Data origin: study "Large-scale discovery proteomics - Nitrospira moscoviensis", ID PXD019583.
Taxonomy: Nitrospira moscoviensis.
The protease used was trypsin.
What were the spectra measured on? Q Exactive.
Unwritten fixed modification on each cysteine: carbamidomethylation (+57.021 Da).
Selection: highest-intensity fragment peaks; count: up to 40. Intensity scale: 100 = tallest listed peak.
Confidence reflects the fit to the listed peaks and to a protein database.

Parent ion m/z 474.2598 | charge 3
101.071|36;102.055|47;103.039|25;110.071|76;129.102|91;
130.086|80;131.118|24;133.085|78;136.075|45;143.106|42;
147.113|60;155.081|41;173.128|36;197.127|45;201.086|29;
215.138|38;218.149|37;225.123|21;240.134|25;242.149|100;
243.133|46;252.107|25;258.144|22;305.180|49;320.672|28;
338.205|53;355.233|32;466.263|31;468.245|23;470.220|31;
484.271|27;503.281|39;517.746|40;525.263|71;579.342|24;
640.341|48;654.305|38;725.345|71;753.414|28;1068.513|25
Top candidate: EILQLVAEGYSAK
Est. probability: 99%
Calculated mass: 1419.7609 Da
Precursor error: -2.4 ppm
Cleavages seen: 9 of 12
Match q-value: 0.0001
Species: Nitrospira moscoviensis
Stretches of unproven order: E1-I2, L3-Q4, L5-V6
Annotated peaks:
101.071|36 "immonium Q";102.055|47 "a1";103.039|25 "unknown";110.071|76 "unknown";129.102|91 "y1-H2O";
130.086|80 "y1-NH3";131.118|24 "unknown";133.085|78 "unknown";136.075|45 "immonium Y";143.106|42 "unknown";
147.113|60 "y1";155.081|41 "unknown";173.128|36 "unknown";197.127|45 "unknown";201.086|29 "int(AE)";
215.138|38 "a2";218.149|37 "y2";225.123|21 "b2-H2O";240.134|25 "unknown";242.149|100 "int(LQ)";
243.133|46 "b2";252.107|25 "unknown";258.144|22 "unknown";305.180|49 "y3";320.672|28 "unknown";
338.205|53 "b3-H2O";355.233|32 "int(ILQ)";466.263|31 "b4-H2O";468.245|23 "y4";470.220|31 "unknown";
484.271|27 "b4";503.281|39 "unknown";517.746|40 "unknown";525.263|71 "y5";579.342|24 "b5-H2O";
640.341|48 "unknown";654.305|38 "y6";725.345|71 "y7";753.414|28 "unknown";1068.513|25 "unknown"